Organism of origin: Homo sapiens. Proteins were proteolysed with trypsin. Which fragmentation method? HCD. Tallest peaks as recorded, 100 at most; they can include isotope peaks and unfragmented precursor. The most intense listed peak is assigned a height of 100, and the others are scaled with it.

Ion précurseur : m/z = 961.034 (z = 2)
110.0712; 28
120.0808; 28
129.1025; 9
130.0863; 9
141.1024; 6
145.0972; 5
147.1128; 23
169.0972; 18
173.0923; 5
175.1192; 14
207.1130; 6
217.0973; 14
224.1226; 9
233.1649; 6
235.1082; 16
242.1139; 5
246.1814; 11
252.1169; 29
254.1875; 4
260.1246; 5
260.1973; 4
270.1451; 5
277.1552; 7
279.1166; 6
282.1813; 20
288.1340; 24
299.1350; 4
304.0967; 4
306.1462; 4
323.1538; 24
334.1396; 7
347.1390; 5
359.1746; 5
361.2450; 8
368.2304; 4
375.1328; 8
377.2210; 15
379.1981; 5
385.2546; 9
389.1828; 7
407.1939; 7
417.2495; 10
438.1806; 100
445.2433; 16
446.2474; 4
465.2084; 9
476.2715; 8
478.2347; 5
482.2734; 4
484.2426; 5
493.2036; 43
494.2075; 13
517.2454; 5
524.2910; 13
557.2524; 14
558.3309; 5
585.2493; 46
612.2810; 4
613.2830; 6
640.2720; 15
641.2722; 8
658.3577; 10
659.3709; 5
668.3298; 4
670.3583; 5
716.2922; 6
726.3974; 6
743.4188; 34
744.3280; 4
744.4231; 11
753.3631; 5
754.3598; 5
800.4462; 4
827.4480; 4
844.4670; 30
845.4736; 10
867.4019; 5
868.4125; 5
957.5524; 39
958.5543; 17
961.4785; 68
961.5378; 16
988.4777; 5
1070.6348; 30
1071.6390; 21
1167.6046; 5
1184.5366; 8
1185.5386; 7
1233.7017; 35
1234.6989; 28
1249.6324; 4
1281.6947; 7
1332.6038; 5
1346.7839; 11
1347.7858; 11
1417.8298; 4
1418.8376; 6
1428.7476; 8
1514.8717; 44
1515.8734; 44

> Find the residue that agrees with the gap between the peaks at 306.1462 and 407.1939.
For a gap of 101.0477, the match is threonine (T), with residue mass 101.0477.

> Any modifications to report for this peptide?
No modification to report.

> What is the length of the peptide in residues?
Number of residues: 17.

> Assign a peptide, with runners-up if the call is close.
FSATPALYILTPFNPIR (very strong, 99%)

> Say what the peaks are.
1514.8717 is y13, 1515.8734 is y13 iso1, 957.5524 is y8, 1233.7017 is y10, 743.4188 is y6, 1070.6348 is y9, 844.4670 is y7, 120.0808 is Imm-F, 1234.6989 is y10 iso1, 288.1340 is b3-H2O, 1071.6390 is y9 iso1, 282.1813 is internal PAL, 958.5543 is y8 iso1, 445.2433 is internal PALY, 235.1082 is b2, 217.0973 is b2-H2O, 175.1192 is y1, 1347.7858 is y11 iso1, 744.4231 is y6 iso1, 1346.7839 is y11, 845.4736 is y7 iso1, 385.2546 is y3, 389.1828 is b4-H2O, 407.1939 is b4, 207.1130 is a2, 1418.8376 is y12 iso1, 726.3974 is y6-NH3, 379.1981 is a4, 242.1139 is internal SAT-H2O, 260.1246 is internal SAT, 558.3309 is internal PALYI, 670.3583 is b7-H2O, 359.1746 is internal PFN, 270.1451 is internal ATP, 368.2304 is y3-NH3, 306.1462 is b3, 482.2734 is y4-NH3, 1417.8298 is y12, 446.2474 is internal PALY iso1, 827.4480 is y7-NH3

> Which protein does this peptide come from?
Sodium channel protein type 2 subunit alpha (SCN2A, Q99250), residues 103 to 119.